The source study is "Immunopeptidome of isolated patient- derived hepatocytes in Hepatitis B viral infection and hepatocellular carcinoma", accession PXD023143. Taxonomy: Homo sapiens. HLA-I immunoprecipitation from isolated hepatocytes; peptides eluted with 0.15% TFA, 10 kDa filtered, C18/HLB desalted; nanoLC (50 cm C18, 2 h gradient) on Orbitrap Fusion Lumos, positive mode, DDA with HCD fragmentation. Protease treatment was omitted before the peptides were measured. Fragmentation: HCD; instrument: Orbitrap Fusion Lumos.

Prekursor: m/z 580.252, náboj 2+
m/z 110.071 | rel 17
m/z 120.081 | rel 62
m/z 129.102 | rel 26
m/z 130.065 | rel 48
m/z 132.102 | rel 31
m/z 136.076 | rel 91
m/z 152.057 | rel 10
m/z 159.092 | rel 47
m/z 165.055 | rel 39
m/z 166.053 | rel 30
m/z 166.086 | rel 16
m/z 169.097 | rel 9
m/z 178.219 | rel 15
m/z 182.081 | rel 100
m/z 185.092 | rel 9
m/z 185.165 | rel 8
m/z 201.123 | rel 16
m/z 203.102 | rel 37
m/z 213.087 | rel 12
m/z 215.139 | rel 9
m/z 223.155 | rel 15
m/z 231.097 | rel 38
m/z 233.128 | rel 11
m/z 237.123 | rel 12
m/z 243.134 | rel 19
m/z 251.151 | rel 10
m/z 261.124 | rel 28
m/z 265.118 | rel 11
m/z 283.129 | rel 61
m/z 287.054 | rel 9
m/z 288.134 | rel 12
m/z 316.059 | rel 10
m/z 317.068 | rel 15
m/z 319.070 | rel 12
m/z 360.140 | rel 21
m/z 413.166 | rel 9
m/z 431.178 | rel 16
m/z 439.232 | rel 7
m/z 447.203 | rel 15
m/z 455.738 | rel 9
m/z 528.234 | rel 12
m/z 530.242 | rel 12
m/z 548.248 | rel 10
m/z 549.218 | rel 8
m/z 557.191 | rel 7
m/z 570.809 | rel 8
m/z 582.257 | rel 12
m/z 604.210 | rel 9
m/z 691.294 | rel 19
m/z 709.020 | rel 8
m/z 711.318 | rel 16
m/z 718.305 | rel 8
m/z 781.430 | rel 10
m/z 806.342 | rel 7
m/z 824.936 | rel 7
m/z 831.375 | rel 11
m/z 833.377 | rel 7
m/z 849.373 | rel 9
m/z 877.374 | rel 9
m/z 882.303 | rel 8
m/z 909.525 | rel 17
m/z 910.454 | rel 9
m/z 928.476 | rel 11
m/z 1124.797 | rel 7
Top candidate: TEEAPYWTY
Confidence: confident
PTMs: none; Backbone bonds with an ion: 7 of 8; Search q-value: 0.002; Protein: Cholinephosphotransferase 1 (CHPT1, Q8WUD6); Protein's organism: Homo sapiens; Measured neutral mass: 1158.489 Da; Residues the ladder does not order: T1-E2
Matched peaks: 182.081 [y1] | 136.076 [Y immonium] | 283.129 [y2] | 159.092 [W immonium] | 231.097 [b2] | 203.102 [a2] | 261.124 [int PY] | 360.140 [b3] | 691.294 [b6] | 711.318 [y5-H2O] | 431.178 [b4] | 447.203 [int PYW] | 288.134 [int WT] | 213.087 [b2-H2O] | 528.234 [b5] | 233.128 [int PY-CO] | 265.118 [y2-H2O] | 548.248 [int PYWT] | 877.374 [b7] | 169.097 [int AP] | 849.373 [a7] | 413.166 [b4-H2O]